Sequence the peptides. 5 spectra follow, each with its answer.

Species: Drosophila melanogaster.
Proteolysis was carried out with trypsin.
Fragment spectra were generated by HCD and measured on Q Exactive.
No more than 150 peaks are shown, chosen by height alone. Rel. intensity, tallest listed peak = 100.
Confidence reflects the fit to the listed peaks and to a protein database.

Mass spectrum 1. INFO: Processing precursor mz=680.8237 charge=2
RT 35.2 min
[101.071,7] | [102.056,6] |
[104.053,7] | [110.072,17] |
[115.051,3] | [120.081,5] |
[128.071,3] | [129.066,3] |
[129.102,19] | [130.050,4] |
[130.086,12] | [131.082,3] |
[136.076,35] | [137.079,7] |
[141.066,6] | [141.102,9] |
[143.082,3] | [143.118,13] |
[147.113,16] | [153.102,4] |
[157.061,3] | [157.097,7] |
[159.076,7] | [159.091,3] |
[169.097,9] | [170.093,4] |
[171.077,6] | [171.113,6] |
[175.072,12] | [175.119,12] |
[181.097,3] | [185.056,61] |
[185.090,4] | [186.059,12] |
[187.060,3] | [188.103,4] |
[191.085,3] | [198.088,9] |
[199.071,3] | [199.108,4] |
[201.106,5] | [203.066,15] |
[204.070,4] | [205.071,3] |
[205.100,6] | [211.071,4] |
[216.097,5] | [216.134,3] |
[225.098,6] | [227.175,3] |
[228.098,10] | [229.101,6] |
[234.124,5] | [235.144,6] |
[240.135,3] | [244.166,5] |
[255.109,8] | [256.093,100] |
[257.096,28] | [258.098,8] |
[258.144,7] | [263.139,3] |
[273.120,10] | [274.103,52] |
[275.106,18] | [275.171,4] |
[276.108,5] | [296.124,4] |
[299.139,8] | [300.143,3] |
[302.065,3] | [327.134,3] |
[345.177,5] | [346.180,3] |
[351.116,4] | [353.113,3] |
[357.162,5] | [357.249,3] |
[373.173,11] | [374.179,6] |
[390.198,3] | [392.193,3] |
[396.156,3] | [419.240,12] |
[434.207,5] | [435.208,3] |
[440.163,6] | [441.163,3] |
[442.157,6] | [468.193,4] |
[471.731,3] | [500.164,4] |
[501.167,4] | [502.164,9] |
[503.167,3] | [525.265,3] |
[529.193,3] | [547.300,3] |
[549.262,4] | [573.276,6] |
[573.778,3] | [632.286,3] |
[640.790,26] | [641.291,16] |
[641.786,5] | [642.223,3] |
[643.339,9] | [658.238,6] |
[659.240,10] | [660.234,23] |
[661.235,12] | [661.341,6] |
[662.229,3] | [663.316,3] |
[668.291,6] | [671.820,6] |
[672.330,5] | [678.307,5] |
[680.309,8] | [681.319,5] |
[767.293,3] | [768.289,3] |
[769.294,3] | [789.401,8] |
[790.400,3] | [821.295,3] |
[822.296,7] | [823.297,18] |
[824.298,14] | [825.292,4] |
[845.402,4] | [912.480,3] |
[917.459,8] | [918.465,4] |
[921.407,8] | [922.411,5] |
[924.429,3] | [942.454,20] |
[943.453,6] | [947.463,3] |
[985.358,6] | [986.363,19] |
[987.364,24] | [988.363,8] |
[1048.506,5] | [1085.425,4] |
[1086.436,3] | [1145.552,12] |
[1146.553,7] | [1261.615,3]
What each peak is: 101.071 -> a1+, 104.053 -> immonium M, 120.081 -> immonium F, 175.119 -> y1+, 188.103 -> a2+, 198.088 -> b2-H2O+, 199.071 -> b2-NH3+, 216.097 -> b2+, 296.124 -> b3-NH3+, 419.240 -> y3+, 547.300 -> y4+, 573.276 -> y9++, 573.778 -> y9++ iso1, 661.341 -> y5+, 671.820 -> precursor-H2O++, 789.401 -> y6+, 790.400 -> y6+ iso1, 917.459 -> y7+, 918.465 -> y7+ iso1, 1048.506 -> y8+, 1145.552 -> y9+, 1146.553 -> y9+ iso1
Best match: QSPMQQNQPFR
Reliability: 90%
Modified residues: none
Explained intensity: 11%

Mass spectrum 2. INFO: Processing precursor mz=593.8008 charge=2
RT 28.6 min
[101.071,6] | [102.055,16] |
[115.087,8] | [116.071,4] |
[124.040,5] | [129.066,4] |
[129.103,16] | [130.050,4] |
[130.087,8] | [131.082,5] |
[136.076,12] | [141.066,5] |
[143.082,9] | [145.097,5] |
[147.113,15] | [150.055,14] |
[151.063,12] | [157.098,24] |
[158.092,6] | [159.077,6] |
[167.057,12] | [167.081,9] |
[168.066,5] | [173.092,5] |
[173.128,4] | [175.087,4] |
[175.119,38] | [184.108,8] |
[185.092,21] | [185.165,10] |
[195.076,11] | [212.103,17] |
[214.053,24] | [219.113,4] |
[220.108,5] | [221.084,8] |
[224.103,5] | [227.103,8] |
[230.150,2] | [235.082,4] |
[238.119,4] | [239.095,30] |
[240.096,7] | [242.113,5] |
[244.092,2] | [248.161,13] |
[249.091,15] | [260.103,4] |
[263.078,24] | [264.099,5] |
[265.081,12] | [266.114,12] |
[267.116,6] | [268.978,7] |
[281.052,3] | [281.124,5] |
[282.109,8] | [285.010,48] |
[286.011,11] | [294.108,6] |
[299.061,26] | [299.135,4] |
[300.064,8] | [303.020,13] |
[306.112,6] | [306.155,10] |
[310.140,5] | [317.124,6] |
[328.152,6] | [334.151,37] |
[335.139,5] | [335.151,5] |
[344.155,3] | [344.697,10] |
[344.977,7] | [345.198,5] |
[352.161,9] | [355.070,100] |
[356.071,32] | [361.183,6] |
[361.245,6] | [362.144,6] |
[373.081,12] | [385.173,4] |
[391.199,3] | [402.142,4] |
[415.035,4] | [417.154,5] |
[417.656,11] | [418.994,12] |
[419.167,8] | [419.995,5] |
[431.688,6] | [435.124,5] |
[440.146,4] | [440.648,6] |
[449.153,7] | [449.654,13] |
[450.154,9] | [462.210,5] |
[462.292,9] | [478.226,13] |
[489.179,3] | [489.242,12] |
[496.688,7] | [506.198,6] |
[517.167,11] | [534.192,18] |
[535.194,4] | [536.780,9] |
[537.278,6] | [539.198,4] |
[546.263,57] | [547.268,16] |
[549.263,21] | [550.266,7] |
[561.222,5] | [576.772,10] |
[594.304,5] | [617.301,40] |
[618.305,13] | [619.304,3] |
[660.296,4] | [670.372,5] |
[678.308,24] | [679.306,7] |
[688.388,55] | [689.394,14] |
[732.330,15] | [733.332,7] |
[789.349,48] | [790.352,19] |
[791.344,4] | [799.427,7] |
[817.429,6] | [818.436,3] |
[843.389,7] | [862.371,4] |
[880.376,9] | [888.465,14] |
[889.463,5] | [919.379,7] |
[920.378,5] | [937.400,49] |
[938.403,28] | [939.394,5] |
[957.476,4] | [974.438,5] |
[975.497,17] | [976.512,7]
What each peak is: 102.055 -> immonium E, 129.103 -> y1-H2O+, 130.087 -> y1-NH3+, 147.113 -> y1+, 184.108 -> a2+, 195.076 -> b2-NH3+, 212.103 -> b2+, 230.150 -> y2-H2O+, 248.161 -> y2+, 281.124 -> b3-H2O+, 282.109 -> b3-NH3+, 299.135 -> b3+, 344.697 -> y6++, 345.198 -> y6++ iso1, 352.161 -> b4-H2O+, 361.245 -> y3+, 462.292 -> y4+, 536.780 -> y10++, 537.278 -> y10++ iso1, 670.372 -> y6-H2O+, 688.388 -> y6+, 689.394 -> y6+ iso1, 799.427 -> y7-H2O+, 817.429 -> y7+, 818.436 -> y7+ iso1, 888.465 -> y8+, 889.463 -> y8+ iso1, 975.497 -> y9+
Best match: NPSAEPETLTK
Reliability: 99%
Modified residues: none
Explained intensity: 18%

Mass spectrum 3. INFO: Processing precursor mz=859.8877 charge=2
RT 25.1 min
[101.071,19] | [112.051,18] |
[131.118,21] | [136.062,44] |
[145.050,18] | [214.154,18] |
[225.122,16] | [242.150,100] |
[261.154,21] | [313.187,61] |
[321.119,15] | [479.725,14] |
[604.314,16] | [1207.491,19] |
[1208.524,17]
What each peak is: 101.071 -> immonium Q, 214.154 -> a2+, 225.122 -> b2-NH3+, 242.150 -> b2+, 261.154 -> y2+, 313.187 -> b3+, 604.314 -> y5+, 1207.491 -> y10+
Best match: LQAAQNENDMNTQNK
Reliability: 90%
Modified residues: none
Explained intensity: 65%

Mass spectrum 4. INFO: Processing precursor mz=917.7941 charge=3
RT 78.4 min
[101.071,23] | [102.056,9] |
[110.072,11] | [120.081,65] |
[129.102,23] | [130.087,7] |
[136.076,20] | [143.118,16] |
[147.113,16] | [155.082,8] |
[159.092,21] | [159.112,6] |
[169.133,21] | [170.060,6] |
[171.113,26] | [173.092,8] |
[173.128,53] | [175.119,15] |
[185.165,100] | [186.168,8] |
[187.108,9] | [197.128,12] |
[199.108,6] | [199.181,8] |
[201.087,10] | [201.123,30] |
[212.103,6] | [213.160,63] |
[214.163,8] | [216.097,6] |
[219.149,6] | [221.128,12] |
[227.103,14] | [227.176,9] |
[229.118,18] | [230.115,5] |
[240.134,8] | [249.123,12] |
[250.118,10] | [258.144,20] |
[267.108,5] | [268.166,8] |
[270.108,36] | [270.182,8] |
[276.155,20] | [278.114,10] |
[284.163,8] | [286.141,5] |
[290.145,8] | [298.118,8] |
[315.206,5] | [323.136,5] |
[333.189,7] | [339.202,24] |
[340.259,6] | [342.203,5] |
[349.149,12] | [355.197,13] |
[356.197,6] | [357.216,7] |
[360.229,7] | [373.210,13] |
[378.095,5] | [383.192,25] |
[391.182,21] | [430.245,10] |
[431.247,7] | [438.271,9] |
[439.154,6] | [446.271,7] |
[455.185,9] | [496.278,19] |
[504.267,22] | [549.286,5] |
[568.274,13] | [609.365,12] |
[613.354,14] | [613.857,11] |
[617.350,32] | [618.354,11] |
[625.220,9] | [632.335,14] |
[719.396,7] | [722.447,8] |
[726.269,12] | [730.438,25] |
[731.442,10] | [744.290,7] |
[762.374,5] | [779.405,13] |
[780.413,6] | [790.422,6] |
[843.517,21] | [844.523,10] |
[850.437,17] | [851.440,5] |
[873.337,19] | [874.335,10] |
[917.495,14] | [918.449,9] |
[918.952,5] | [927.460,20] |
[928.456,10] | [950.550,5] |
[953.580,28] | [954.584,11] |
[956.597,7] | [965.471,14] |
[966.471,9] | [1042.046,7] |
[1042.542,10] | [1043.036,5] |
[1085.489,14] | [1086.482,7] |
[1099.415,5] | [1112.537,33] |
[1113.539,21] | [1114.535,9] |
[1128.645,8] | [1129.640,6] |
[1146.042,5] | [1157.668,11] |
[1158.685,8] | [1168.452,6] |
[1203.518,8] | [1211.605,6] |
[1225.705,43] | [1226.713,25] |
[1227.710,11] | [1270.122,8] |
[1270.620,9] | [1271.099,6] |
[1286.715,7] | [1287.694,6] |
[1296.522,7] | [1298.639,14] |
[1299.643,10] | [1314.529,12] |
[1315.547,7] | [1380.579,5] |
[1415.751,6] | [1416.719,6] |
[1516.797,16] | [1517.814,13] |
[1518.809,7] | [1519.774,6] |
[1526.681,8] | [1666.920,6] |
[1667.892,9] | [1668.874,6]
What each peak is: 101.071 -> immonium Q, 102.056 -> immonium E, 110.072 -> immonium H, 120.081 -> immonium F, 129.102 -> y1-H2O+, 130.087 -> y1-NH3+, 147.113 -> y1+, 185.165 -> a2+, 186.168 -> a2+ iso1, 213.160 -> b2+, 214.163 -> b2+ iso1, 258.144 -> y2-H2O+, 270.108 -> internal PGD, 276.155 -> y2+, 286.141 -> internal GDI, 340.259 -> internal III, 342.203 -> internal DII, 360.229 -> b3+, 383.192 -> internal PGDI, 391.182 -> y3+, 439.154 -> internal EGDH, 496.278 -> internal PGDII, 504.267 -> y4+, 613.354 -> y11++, 613.857 -> y11++ iso1, 617.350 -> y5+, 618.354 -> y5+ iso1, 730.438 -> y6+, 731.442 -> y6+ iso1, 843.517 -> y7+, 844.523 -> y7+ iso1, 956.597 -> y8+, 1085.489 -> b10+, 1128.645 -> y10+, 1129.640 -> y10+ iso1, 1225.705 -> y11+, 1226.713 -> y11+ iso1, 1227.710 -> y11+ iso2, 1270.122 -> y23++, 1270.620 -> y23++ iso1, 1526.681 -> b14+
Best match: IVFTGEGDHEPESQPGDIIILLDEK
Reliability: 99%
Modified residues: none
Explained intensity: 41%

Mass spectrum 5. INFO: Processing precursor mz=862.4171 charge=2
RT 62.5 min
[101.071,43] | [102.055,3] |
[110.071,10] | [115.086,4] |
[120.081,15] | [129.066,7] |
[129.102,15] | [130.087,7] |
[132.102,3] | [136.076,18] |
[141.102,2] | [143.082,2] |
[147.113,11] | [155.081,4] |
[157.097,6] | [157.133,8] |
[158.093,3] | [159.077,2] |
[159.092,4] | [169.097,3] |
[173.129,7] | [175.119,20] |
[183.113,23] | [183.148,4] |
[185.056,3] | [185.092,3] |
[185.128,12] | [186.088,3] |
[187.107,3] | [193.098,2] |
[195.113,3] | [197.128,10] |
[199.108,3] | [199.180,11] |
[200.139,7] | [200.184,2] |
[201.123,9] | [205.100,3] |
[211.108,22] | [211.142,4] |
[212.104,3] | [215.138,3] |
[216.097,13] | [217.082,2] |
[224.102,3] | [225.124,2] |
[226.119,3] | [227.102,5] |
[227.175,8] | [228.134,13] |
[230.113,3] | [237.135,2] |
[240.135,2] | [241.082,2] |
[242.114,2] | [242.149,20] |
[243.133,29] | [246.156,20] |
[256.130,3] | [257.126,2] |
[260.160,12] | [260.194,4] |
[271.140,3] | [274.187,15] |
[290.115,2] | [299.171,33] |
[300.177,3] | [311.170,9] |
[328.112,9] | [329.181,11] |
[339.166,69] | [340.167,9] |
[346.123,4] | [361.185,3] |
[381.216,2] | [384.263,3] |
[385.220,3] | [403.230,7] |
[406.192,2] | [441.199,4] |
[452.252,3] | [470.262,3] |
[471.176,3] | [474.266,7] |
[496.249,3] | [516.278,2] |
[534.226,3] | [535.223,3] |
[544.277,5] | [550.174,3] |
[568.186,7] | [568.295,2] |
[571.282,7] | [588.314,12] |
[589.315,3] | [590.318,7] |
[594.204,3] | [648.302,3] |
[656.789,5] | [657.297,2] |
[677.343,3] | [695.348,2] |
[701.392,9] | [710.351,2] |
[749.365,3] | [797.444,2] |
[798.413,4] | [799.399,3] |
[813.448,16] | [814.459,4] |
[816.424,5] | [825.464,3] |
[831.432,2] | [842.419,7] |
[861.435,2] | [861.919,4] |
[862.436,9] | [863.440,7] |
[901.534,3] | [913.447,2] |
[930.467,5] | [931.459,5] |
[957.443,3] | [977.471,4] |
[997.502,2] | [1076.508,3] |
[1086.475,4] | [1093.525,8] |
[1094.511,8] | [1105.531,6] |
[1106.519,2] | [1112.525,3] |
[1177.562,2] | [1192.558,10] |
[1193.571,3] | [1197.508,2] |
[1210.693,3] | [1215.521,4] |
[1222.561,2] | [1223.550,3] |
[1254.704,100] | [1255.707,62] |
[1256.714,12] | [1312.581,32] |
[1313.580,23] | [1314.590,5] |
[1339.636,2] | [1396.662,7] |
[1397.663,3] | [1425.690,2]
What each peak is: 101.071 -> immonium Q, 102.055 -> immonium E, 120.081 -> immonium F, 136.076 -> immonium Y, 157.133 -> a2+, 158.093 -> y1-NH3+, 175.119 -> y1+, 185.128 -> b2+, 299.171 -> b3+, 300.177 -> b3+ iso1, 496.249 -> y4+, 535.223 -> y9-NH3++, 656.789 -> y11++, 657.297 -> y11++ iso1, 677.343 -> y6-H2O+, 695.348 -> y6+, 842.419 -> y7+, 957.443 -> y8+, 1086.475 -> y9+, 1197.508 -> y10-H2O+, 1215.521 -> y10+, 1312.581 -> y11+, 1313.580 -> y11+ iso1, 1314.590 -> y11+ iso2
Best match: ALNLPEEDFAQTYGR
Reliability: 99%
Modified residues: none
Explained intensity: 22%